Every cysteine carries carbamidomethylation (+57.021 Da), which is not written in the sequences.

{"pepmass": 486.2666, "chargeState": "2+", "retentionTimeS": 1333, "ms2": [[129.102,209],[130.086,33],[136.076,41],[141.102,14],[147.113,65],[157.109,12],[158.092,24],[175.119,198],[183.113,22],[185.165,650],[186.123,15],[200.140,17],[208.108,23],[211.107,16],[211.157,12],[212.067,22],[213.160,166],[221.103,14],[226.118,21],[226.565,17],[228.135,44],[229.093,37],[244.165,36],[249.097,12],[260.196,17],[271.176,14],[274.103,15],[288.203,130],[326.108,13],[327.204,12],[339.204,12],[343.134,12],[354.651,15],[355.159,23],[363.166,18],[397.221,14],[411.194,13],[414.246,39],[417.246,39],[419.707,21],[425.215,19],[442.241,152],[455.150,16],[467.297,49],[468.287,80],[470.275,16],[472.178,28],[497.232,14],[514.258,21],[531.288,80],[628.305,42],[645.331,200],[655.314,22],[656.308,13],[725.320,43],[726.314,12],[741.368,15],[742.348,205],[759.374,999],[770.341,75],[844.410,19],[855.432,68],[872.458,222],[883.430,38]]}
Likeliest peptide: VLNNNEIR
Confidence: 99%
Modifications: none
Molecular formula: C40H70N14O14
Monoisotopic mass: 970.5196 Da
Bonds covered: 7 of 7
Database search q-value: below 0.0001
Protein's organism: Fervidobacterium pennivorans
Peptide ends: one end was not made by the enzyme
Order taken from the database: none
Fragment assignments:
175.119: y1 +R
288.203: y2 +I
417.246: y3 +E
531.288: y4 +N
645.331: y5 +N
759.374: y6 +N
872.458: y7 +L
213.160: b2 +VL
327.204: b3 +N
157.109: y1-H2O
158.092: y1-NH3
271.176: y2-NH3
514.258: y4-NH3
628.305: y5-NH3
741.368: y6-H2O
742.348: y6-NH3
855.432: y7-NH3
185.165: a2
200.140: internal LN-CO
228.135: internal LN
229.093: internal NN
343.134: internal NNN
472.178: internal NNNE

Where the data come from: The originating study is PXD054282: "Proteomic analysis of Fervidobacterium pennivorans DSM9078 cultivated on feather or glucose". organism=Fervidobacterium pennivorans DSM 9078. Sample details: strain: DSM 9078; genome: CP003260. Proteins were digested with trypsin. Analysis was carried out on Orbitrap Exploris 480.